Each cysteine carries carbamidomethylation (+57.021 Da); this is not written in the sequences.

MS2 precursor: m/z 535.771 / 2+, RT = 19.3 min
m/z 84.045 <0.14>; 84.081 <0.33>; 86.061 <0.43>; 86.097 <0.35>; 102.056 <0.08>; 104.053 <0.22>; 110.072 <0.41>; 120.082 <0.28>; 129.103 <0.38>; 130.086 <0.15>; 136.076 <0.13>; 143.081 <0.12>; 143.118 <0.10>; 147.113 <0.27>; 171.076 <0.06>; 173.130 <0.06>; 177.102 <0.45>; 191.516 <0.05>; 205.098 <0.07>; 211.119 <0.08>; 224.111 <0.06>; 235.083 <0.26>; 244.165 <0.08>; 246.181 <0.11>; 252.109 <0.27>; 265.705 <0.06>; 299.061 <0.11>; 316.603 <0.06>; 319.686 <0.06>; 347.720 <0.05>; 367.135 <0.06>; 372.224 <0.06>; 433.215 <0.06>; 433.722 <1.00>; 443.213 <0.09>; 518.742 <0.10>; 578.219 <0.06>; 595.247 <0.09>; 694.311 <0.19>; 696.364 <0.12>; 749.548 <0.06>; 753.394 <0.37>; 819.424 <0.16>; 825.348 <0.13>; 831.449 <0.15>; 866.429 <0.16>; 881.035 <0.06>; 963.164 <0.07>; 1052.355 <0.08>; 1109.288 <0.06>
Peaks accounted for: y1 147.113, y2 246.181, y7 819.424, b2 252.109, b3 367.135, b5 595.247, b6 694.311, b7 825.348, y1-H2O 129.103, y1-NH3 130.086, b2-NH3 235.083, b5-NH3 578.219, a2 224.111, int. DLDV 443.213, imm(K-NH3) 84.081, imm(L/I) 86.097, imm(M) 104.053, imm(H) 110.072
Best match: NHDLDVMVK
Confidence: 99%
PTMs: none
Matched intensity: 43%
Bonds covered: 6 of 8
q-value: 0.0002
From protein: Aspartate--tRNA(Asp/Asn) ligase (aspS, B0MED8)
Organism: Anaerostipes caccae
Neutral mass: 1069.527 Da
Stretches of unproven order: N1-H2, L4-D5

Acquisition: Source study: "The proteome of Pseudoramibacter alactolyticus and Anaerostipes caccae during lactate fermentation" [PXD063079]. Organisms in this study: Anaerostipes caccae and Pseudoramibacter alactolyticus. Experimental condition: material: cells; time: mid-exponential phase. Proteins were proteolysed with trypsin. Tandem mass spectra were obtained on Q Exactive by means of HCD fragmentation.